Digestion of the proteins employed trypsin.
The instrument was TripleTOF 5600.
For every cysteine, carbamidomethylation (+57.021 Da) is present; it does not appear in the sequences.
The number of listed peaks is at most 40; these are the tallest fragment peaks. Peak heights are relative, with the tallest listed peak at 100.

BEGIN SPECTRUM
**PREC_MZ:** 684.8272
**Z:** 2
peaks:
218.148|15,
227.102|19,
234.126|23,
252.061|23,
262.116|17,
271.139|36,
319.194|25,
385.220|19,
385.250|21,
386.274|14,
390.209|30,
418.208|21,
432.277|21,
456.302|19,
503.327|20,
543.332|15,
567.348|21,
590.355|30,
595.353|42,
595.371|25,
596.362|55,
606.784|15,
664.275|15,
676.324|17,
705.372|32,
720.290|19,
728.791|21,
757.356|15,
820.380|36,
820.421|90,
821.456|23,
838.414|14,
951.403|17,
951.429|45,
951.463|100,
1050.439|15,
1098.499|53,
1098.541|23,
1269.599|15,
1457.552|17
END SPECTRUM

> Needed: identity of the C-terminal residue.
K = lysine.

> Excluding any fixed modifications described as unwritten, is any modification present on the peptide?
No, none to report.

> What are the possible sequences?
VGNFMDDSAITAK (secure, 99%)

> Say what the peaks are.
218.148: y_2, 319.194: y_3, 432.277: y_4, 503.327: y_5, 590.355: y_6, 705.372: y_7, 820.421: y_8, 951.429: y_9, 1098.499: y_10, 606.784: y_11^2, 1269.599: y_12, 271.139: b_3, 418.208: b_4, 664.275: b_6, 1050.439: b_10, 390.209: a_4, 676.324: precursor-NH3^2, 262.116: int(NF)

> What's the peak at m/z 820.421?
That peak, m/z 820.421, is y_8: the last 8 residues (DDSAITAK), charge 1+.

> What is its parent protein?
Osmotically-inducible protein Y (osmY, P0AFH8), residues 50 to 62.

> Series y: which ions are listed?
y2, y3, y4, y5, y6, y7, y8, y9, y10, y11 and y12.